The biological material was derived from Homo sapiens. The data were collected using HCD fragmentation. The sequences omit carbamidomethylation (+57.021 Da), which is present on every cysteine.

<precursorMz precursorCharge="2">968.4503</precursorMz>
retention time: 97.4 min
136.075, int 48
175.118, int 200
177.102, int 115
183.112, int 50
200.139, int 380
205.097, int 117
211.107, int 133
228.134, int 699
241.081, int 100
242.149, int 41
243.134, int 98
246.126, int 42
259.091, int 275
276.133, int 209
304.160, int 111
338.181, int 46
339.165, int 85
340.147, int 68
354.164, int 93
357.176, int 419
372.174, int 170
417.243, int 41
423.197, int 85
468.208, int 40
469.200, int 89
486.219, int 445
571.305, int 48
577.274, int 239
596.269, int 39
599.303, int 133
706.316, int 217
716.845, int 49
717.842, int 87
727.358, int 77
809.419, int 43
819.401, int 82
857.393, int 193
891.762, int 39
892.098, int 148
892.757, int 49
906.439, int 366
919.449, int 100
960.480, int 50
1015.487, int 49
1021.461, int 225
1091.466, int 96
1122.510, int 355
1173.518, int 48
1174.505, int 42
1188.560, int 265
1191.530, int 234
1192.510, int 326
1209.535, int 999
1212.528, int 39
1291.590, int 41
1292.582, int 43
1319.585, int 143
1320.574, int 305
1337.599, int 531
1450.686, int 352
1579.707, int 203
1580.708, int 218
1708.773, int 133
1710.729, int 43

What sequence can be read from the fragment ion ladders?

Converting the precursor at m/z 968.4503 (2+) to neutral mass gives 1934.886 Da.

Stepping through the y ions from the C-terminus, beginning from water plus a proton (19.018):
y1 175.118: +156.100 = R
y2 304.160: +129.042 = E
y3 417.243: +113.083 = L/I
y4 577.274: +160.031 = C(+57.02)
y5 706.316: +129.042 = E
y6 819.401: +113.085 = L/I
y7 906.439: +87.038 = S
y8 1021.461: +115.022 = D
y9 1122.510: +101.049 = T
y10 1209.535: +87.025 = S
y11 1337.599: +128.064 = Q
y12 1450.686: +113.087 = L/I
y14 1708.773: +258.087 = possibly E + E
MH+ - last y ion: 227.12 = a gap consistent with A + R, or L/I + N, or Q + V

From a start of one proton (1.007), the b ions read from the N-terminal end:
b2 228.134: +227.127 = a gap consistent with A + R, or L/I + N, or Q + V
b3 357.176: +129.042 = E
b4 486.219: +129.043 = E
b5 599.303: +113.084 = L/I
b6 727.358: +128.055 = Q

These singly charged ions give only part of the sequence: [gap 227.127]EELQSTDSLECLER. Any L could be I.

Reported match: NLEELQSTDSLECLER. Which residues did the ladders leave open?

NL weighs 227.127, for the gap of 227.127.
Its calculated mass is 1934.889 Da, and the precursor gives 1934.886.

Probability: 0.99
Marked peaks: 1209.535: y10 | 228.134: b2 | 1337.599: y11 | 486.219: b4 | 357.176: b3 | 200.139: a2 | 906.439: y7 | 1122.510: y9 | 1450.686: y12 | 1192.510: y10-NH3 | 1320.574: y11-NH3 | 259.091: EE internal | 577.274: y4 | 1191.530: y10-H2O | 1021.461: y8 | 1580.708: y13 isotope | 706.316: y5 | 1579.707: y13 | 175.118: y1 | 372.174: LEE internal | 1319.585: y11-H2O | 599.303: b5 | 211.107: b2-NH3 | 1708.773: y14 | 304.160: y2 | 241.081: EE-H2O internal | 243.134: LE internal | 354.164: LEE-H2O internal | 469.200: b4-NH3 | 339.165: b3-H2O | 819.401: y6 | 727.358: b6 | 340.147: b3-NH3 | 716.845: y12-H2O++ | 571.305: a5 | 242.149: LQ internal | 417.243: y3 | 468.208: b4-H2O | 596.269: y10-H2O++